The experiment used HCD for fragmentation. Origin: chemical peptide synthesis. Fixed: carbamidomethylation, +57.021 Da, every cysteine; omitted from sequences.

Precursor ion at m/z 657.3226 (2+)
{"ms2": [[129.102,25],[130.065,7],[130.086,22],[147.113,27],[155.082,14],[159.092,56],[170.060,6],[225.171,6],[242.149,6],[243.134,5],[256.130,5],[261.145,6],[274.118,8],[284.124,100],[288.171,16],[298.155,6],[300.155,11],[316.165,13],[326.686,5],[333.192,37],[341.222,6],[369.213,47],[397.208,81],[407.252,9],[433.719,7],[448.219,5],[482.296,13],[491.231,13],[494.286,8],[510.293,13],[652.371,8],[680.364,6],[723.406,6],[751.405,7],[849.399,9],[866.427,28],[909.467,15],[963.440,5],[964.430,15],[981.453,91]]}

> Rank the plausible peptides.
RLHSWADDWK (99%)

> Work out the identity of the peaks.
129.10 → y1-H2O
130.09 → y1-NH3
147.11 → y1
159.09 → imm W
274.12 → SW internal
316.17 → y2-NH3
333.19 → y2
407.25 → b3
433.72 → b7²⁺
448.22 → y3
491.23 → b8²⁺
494.29 → b4
652.37 → a5
680.36 → b5
723.41 → a6
751.41 → b6
849.40 → b7-NH3
866.43 → b7
963.44 → b8-H2O
964.43 → b8-NH3
981.45 → b8